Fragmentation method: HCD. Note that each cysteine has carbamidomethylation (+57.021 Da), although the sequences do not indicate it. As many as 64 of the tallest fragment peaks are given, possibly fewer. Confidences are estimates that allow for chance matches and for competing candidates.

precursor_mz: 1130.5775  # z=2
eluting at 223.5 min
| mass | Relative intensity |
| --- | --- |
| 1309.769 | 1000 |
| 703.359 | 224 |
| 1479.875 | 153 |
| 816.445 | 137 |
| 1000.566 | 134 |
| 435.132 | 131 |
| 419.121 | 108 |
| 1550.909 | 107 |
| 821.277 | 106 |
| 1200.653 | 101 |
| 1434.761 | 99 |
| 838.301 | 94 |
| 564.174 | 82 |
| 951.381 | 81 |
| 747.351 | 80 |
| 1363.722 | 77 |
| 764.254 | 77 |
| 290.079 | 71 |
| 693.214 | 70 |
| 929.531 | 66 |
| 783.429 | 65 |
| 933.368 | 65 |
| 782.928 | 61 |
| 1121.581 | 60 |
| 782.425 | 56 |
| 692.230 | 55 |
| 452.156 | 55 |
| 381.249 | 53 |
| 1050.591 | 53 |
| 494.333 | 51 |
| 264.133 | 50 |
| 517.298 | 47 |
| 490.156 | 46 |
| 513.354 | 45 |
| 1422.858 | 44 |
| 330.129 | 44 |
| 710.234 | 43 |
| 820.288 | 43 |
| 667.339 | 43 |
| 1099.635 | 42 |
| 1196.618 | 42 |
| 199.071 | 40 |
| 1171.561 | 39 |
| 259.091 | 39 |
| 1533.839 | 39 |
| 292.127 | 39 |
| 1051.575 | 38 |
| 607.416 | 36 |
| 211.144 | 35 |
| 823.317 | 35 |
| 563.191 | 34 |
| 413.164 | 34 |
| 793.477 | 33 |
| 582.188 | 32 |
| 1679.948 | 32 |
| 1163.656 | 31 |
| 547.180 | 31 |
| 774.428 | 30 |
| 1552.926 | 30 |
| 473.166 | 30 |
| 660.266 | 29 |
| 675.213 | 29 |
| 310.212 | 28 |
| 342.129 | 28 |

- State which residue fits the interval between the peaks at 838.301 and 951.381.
  With a residue mass of 113.084, leucine or isoleucine (L/I) matches the gap of 113.080.

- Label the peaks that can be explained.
  517.30: y4
703.36: y6
816.45: y7
929.53: y8
1000.57: y9
1099.64: y10
1309.77: y12
1422.86: y13
1479.88: y14
1550.91: y15
1679.95: y16
292.13: b2
452.16: b3
710.23: b5
838.30: b7
951.38: b8
435.13: b3-NH3
563.19: b4-H2O
564.17: b4-NH3
692.23: b5-H2O
693.21: b5-NH3
764.25: b6-NH3
820.29: b7-H2O
821.28: b7-NH3
933.37: b8-H2O
264.13: a2
1121.58: prec-H2O^2
211.14: int(IP)
259.09: int(EE)
290.08: int(CE)
310.21: int(PLV)
330.13: int(EEA)
381.25: int(GIPL)
419.12: int(CEE)
490.16: int(CEEA)
494.33: int(PLVAI)
582.19: int(YCEE)
607.42: int(PLVAII)

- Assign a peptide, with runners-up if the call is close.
  - QYCEEAGIPLVAIIGEQELK (99%)

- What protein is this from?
  Histidine--tRNA ligase, cytoplasmic (HARS1, P12081), residues 453 to 472.

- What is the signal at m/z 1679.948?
  It is y16 at m/z 1679.948: the last 16 residues (EAGIPLVAIIGEQELK), charge 1+.